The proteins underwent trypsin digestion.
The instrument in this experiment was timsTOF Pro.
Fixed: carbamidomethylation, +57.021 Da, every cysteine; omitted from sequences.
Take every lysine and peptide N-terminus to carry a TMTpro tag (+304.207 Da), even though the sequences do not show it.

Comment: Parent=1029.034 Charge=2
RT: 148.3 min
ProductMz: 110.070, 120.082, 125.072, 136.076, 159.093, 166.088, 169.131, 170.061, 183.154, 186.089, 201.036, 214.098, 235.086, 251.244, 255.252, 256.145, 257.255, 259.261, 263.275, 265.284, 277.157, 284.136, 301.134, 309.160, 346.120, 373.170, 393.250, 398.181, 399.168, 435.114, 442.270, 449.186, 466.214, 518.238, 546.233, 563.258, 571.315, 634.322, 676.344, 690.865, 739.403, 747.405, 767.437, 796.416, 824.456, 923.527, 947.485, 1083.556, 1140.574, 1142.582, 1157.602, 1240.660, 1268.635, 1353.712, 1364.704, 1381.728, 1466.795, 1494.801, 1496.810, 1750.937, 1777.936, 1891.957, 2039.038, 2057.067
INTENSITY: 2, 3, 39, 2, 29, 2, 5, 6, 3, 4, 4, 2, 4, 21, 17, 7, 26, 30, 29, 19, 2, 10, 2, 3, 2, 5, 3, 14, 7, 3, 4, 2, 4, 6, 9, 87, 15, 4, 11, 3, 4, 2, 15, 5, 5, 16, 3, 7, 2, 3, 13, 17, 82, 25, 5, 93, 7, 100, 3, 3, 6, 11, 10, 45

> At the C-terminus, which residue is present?
Phenylalanine, symbol F.

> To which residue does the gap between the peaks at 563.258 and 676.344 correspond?
Gap: 113.086 | Match: leucine or isoleucine (L/I) | Residue mass: 113.084

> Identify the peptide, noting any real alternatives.
HEPVGVCGQIIPWNF 99%

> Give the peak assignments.
Imm-H: 110.070
Imm-F: 120.082
Imm-W: 159.093
y1: 166.088
internal GQ: 186.089
internal CGQ: 346.120
internal PWN: 398.181
b1: 442.270
y3-NH3: 449.186
y3: 466.214
y4-NH3: 546.233
y4: 563.258
b2: 571.315
y5: 676.344
b4: 767.437
b5: 824.456
b6: 923.527
b7: 1083.556
b8: 1140.574
b9: 1268.635
b10-NH3: 1364.704
b10: 1381.728
b11: 1494.801
b13: 1777.936
b14: 1891.957
precursor: 2057.067

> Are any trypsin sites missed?
No, none.

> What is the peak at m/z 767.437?
m/z: 767.437 | Ion: b4 | Description: the first 4 residues (HEPV), charge 1+